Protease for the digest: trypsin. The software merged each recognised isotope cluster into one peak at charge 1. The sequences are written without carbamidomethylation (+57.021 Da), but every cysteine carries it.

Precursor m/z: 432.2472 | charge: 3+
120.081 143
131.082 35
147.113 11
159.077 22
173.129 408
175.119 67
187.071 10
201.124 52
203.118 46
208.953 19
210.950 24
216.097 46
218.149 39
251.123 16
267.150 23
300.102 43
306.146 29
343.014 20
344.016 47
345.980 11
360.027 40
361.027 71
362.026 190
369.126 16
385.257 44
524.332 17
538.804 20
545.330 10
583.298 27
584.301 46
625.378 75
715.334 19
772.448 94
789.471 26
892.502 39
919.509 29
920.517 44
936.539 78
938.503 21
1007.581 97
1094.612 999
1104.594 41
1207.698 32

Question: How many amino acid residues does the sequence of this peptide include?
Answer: Residues: 11.

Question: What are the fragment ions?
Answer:
175.12 → y1
385.26 → y3
789.47 → y6
936.54 → y7
1007.58 → y8
1094.61 → y9
1207.70 → y10
201.12 → b2
524.33 → y4-NH3
625.38 → y5-NH3
772.45 → y6-NH3
919.51 → y7-NH3
538.80 → y9-H2O++
173.13 → a2
131.08 → internal-SA-CO
159.08 → internal-SA
306.15 → internal-SAF
120.08 → immonium F

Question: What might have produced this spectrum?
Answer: SLSAFFTRPLR
Confidence: high

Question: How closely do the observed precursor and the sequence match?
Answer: Compared with the calculated m/z (432.2471), the error amounts to +0.3 ppm.

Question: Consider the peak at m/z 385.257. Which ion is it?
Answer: The signal at m/z 385.257 is annotated y3: the last 3 residues (PLR), charge 1+.

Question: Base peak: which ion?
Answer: m/z 1094.612, ion y9, the last 9 residues (SAFFTRPLR), charge 1+.